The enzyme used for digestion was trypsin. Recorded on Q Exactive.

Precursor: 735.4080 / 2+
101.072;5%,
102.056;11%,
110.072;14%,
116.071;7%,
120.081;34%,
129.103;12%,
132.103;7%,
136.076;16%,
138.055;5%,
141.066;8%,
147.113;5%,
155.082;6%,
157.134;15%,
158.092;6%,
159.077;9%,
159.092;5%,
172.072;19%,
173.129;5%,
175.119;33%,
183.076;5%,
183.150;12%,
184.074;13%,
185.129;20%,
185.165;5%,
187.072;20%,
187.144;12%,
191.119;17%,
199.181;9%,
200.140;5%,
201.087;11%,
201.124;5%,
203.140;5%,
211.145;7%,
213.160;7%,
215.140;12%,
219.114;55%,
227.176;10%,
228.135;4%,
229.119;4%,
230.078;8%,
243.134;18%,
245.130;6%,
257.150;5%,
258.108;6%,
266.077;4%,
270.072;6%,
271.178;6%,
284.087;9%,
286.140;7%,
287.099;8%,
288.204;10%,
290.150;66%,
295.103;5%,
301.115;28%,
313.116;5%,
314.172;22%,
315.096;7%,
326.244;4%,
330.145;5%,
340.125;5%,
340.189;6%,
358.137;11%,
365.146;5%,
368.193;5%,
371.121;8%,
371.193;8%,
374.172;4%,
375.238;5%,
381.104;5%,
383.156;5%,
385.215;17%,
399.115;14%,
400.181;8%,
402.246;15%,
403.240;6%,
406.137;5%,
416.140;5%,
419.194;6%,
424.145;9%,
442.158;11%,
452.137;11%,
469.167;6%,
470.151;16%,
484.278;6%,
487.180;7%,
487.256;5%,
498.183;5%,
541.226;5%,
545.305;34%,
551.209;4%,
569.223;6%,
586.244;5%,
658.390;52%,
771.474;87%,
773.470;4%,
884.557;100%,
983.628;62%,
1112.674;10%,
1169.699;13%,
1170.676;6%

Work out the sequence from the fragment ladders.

Precursor record: m/z 735.4080 | charge 2+ | neutral mass 1468.801 Da.

y series from the C-terminal end, starting value H2O + H+ (19.018):
y1 175.119: +156.101 = R
y2 288.204: +113.085 = L/I
y3 402.246: +114.042 = N
y4 545.305: +143.059 = E(+14.02)
y5 658.390: +113.085 = L/I
y6 771.474: +113.084 = L/I
y7 884.557: +113.083 = L/I
y8 983.628: +99.071 = V
y9 1112.674: +129.046 = E
y10 1169.699: +57.025 = G
Final y -> MH+: 300.11 = tentatively H + Y, or N + W, order unknown

b ladder from the N-terminus, baseline proton = 1.007:
b 187.072: +186.065 = tentatively W, or A + D, or E + G, order unknown
b 301.115: +114.043 = N
b 358.137: +57.022 = G
b 487.180: +129.043 = E
b 586.244: +99.064 = V

From these steps alone: [186.065 Da]NGEVLLLE[Methyl]NLR. Leu and Ile weigh the same, so both are written L.

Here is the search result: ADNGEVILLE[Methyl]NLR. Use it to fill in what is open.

186.065 = AD (calculated 186.064)
Peptide mass: 1468.789 Da (calculated).

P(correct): 90%
Ions assigned: 175.119 y1, 288.204 y2, 402.246 y3, 545.305 y4, 658.390 y5, 771.474 y6, 884.557 y7, 983.628 y8, 1112.674 y9, 1169.699 y10, 187.072 b2, 301.115 b3, 358.137 b4, 487.180 b5, 586.244 b6, 158.092 y1-NH3, 271.178 y2-NH3, 284.087 b3-NH3, 340.125 b4-H2O, 469.167 b5-H2O, 470.151 b5-NH3, 569.223 b6-NH3, 159.077 a2, 172.072 internal-NG, 185.165 internal-VI-CO, 199.181 internal-IL-CO, 200.140 internal-NL-CO, 201.124 internal-EV-CO, 213.160 internal-VI, 227.176 internal-IL, 228.135 internal-NL, 229.119 internal-EV, 230.078 internal-DN, 257.150 internal-LE[Methyl], 258.108 internal-E[Methyl]N, 286.140 internal-GEV, 287.099 internal-DNG, 326.244 internal-VIL, 371.193 internal-LE[Methyl]N, 400.181 internal-NGEV, 416.140 internal-DNGE, 484.278 internal-LLE[Methyl]N, 102.056 E immonium